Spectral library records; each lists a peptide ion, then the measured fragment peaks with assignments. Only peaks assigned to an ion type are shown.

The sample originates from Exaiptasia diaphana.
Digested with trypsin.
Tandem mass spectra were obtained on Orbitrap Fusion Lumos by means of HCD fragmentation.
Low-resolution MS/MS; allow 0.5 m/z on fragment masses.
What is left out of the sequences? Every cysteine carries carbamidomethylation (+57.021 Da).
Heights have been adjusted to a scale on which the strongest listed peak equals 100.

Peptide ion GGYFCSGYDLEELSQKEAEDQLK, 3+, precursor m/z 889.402
BEGIN PEAKS
120.1; 34 (immonium F)
129.1; 16 (y1-H2O)
136.1; 100 (immonium Y)
147.0; 8 (y1)
260.1; 9 (y2 or b3-H2O)
278.2; 33 (b3)
371.3; 9 (y3-NH3)
388.4; 9 (y3)
397.2; 12 (a4)
425.3; 6 (b4)
503.4; 8 (y4)
632.4; 10 (y5)
703.5; 8 (y6)
737.6; 12 (b13-H2O++)
774.1; 10 (y13++)
814.5; 8 (y7-H2O)
830.6; 10 (y14++)
832.5; 21 (y7)
833.5; 7 (y7 isotope)
874.5; 7 (b8-H2O)
960.6; 15 (y8)
961.5; 9 (y8 isotope)
998.2; 24 (y17++)
1032.7; 9 (y18-H2O++)
1041.8; 46 (y18++)
1088.6; 9 (y9)
1121.8; 32 (y19++)
1175.6; 25 (y10)
1176.7; 16 (y10 isotope)
1195.2; 15 (y20++ or b21-H2O++)
1288.8; 9 (y11)
END PEAKS
Match confidence: confident

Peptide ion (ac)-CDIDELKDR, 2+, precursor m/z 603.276
BEGIN PEAKS
175.2; 100 (y1)
203.1; 54 (b1)
318.2; 45 (b2)
413.3; 25 (b3-H2O)
502.3; 30 (y8++)
531.4; 43 (y4)
660.4; 59 (y5)
775.5; 91 (y6)
776.5; 42 (y6 isotope)
888.5; 27 (y7)
1003.6; 72 (y8)
1004.6; 51 (y8 isotope)
END PEAKS
Match confidence: confident

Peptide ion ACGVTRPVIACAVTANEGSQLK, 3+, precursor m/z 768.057
BEGIN PEAKS
129.2; 69 (y1-H2O)
147.2; 27 (y1)
204.2; 19 (a2)
232.2; 44 (b2)
242.2; 19 (y2-H2O)
532.4; 31 (y5)
593.5; 21 (b11++)
629.2; 23 (b12++)
645.4; 18 (b6)
661.5; 21 (y6)
775.4; 43 (y7)
776.5; 23 (y7 isotope)
841.5; 27 (b8)
846.5; 42 (y8)
847.5; 20 (y8 isotope)
926.6; 20 (a9)
947.6; 100 (y9)
948.5; 51 (y9 isotope)
954.6; 39 (b9)
955.6; 21 (b9 isotope)
958.3; 22 (y18++ or b19++)
1025.6; 51 (b10)
1026.7; 32 (b10 isotope)
1036.4; 49 (y20++)
1046.6; 33 (y10)
1047.6; 22 (y10 isotope)
1117.7; 21 (y11)
1256.7; 24 (b12)
1257.7; 19 (b12 isotope)
END PEAKS
Match confidence: confident

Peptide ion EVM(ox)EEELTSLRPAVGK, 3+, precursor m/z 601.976
BEGIN PEAKS
129.1; 92 (y1-H2O)
147.1; 35 (y1)
201.2; 66 (a2)
204.2; 36 (y2)
229.2; 22 (b2)
358.2; 59 (b3-H2O)
414.3; 22 (y8++)
465.0; 33 (y9++)
471.4; 29 (y5)
521.3; 38 (y10++)
585.7; 33 (y11++)
589.4; 100 (b10++)
641.6; 23 (y12-H2O++)
650.5; 44 (y12++)
714.8; 35 (y13++)
788.5; 35 (y14++)
827.6; 36 (y8)
928.6; 44 (y9)
929.6; 26 (y9 isotope)
1041.7; 21 (y10)
END PEAKS
Match confidence: confident